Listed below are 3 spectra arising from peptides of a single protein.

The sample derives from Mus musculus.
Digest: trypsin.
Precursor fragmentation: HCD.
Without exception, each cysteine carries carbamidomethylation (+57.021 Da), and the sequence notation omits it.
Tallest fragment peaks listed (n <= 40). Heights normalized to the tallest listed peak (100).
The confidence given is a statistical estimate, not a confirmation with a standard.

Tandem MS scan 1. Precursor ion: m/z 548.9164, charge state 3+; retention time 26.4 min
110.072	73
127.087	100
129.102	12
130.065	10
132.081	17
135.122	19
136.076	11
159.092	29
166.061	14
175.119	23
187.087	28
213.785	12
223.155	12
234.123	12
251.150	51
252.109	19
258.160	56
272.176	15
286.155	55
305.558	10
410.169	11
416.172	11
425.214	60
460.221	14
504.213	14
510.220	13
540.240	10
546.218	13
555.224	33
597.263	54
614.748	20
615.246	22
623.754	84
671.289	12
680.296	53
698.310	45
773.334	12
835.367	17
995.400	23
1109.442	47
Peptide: VWLHNCHTGDSYR
Probability: 0.99
Annotation:
m/z 110.07: imm(H)
m/z 136.08: imm(Y)
m/z 159.09: imm(W)
m/z 175.12: y1
m/z 223.16: int. LH-28
m/z 251.15: int. LH
m/z 252.11: int. HN
m/z 258.16: a2
m/z 286.16: b2
m/z 416.17: y10(3+)
m/z 425.21: y3
m/z 540.24: y4
m/z 546.22: y9-18(2+)
m/z 555.22: y9(2+)
m/z 597.26: y5
m/z 614.75: y10-18(2+)
m/z 615.25: y10-17(2+)
m/z 623.75: y10(2+)
m/z 671.29: y11-18(2+)
m/z 680.30: y11(2+)
m/z 698.31: y6
m/z 773.33: y12(2+)
m/z 835.37: y7
m/z 995.40: y8
m/z 1109.44: y9

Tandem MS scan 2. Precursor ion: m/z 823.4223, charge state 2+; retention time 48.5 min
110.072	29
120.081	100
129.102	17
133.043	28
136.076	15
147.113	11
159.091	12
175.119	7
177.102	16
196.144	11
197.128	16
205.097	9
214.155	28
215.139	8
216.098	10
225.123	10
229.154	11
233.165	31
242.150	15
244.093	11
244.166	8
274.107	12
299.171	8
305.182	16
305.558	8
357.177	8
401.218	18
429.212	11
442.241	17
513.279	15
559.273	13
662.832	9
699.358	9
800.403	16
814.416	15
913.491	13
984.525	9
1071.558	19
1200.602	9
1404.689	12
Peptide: QLGFESALTWAHSAK
Probability: 0.99
Annotation:
m/z 110.07: imm(H)
m/z 120.08: imm(F)
m/z 129.10: y1-18
m/z 147.11: y1
m/z 159.09: imm(W)
m/z 177.10: int. GF-28
m/z 197.13: int. LT-18
m/z 205.10: int. GF
m/z 214.16: a2
m/z 215.14: int. LT
m/z 225.12: b2-17
m/z 242.15: b2
m/z 299.17: b3
m/z 305.18: y3
m/z 401.22: int. LTW
m/z 429.21: b4-17
m/z 442.24: y4
m/z 513.28: y5
m/z 699.36: y6
m/z 800.40: y7
m/z 814.42: precursor-18(2+)
m/z 913.49: y8
m/z 984.53: y9
m/z 1071.56: y10
m/z 1200.60: y11
m/z 1404.69: y13

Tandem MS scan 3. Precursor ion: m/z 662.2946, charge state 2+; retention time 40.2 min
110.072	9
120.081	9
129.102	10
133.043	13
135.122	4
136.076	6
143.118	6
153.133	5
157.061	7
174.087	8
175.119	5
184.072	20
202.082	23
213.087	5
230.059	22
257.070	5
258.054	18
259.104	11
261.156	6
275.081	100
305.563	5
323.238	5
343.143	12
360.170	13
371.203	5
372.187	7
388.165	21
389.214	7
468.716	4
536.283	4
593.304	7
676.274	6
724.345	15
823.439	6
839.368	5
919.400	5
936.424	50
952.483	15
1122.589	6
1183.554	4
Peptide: CNIPDMGFQNK
Probability: 0.99
Annotation:
m/z 120.08: imm(F)
m/z 129.10: y1-18
m/z 133.04: a1
m/z 213.09: int. PD
m/z 257.07: b2-18
m/z 258.05: b2-17
m/z 261.16: y2
m/z 275.08: b2
m/z 360.17: a3
m/z 371.20: y3-18
m/z 372.19: y3-17
m/z 388.17: b3
m/z 389.21: y3
m/z 468.72: y8(2+)
m/z 536.28: y4
m/z 593.30: y5
m/z 676.27: int. PDMGFQ
m/z 724.35: y6
m/z 839.37: y7
m/z 919.40: y8-17
m/z 936.42: y8

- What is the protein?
  Lysyl oxidase homolog 4 (Loxl4, Q924C6).

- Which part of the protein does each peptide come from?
  QLGFESALTWAHSAK (74-88), CNIPDMGFQNK (411-421), VWLHNCHTGDSYR (727-739).

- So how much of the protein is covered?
  The peptides include 39 of the 757 residues of the protein (5%).